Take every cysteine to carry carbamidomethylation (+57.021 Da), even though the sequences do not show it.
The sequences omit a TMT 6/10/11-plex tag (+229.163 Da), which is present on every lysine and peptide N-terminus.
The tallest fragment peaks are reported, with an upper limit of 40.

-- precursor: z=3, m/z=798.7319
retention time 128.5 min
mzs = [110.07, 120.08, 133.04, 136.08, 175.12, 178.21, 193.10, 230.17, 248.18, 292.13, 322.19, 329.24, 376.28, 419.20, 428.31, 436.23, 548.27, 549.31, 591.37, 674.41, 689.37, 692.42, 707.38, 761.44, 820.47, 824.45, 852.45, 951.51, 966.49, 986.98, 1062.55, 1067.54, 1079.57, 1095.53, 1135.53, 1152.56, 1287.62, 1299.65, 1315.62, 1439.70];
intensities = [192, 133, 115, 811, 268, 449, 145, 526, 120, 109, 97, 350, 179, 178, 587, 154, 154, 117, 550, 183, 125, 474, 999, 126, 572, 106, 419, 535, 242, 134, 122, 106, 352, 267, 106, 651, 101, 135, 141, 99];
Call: VVYTCNEGYQMLGTINFR
Posterior probability: 99%
Modified residues: only the fixed ones; Formula: C103[13C]4H165N26[15N]O31S2; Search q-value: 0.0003; Protein match: Sushi domain-containing protein (CFH, A0ABI7ZF47)
Identified fragments:
- y1, 175.12
- y2, 322.19
- y3, 436.23
- y4, 549.31
- y6, 707.38
- y7, 820.47
- y8, 951.51
- y9, 1079.57
- y11, 1299.65
- b1, 329.24
- b2, 428.31
- b3, 591.37
- b4, 692.42
- b5, 852.45
- b6, 966.49
- b7, 1095.53
- b8, 1152.56
- b9, 1315.62
- y3-17, 419.20
- y6-18, 689.37
- y9-17, 1062.55
- b4-18, 674.41
- b8-17, 1135.53
- a5, 824.45
- a7, 1067.54
- a9, 1287.62
- internal-YQ, 292.13
- F immonium, 120.08
- C(cam) immonium, 133.04
- Y immonium, 136.08
- intact tag, 230.17

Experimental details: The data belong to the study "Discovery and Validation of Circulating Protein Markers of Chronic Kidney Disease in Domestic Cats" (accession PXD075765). Sample from Felis catus. Automated serum protein digestion on a liquid handler; nano RP-LC (C18, 50 cm, 180 min) on Orbitrap Fusion Lumos, positive DDA with HCD; cohort 2 used Vanquish Neo and FAIMS Pro (CV -45/-60/-75 V). The digestion used trypsin. The instrument was Orbitrap Fusion Lumos.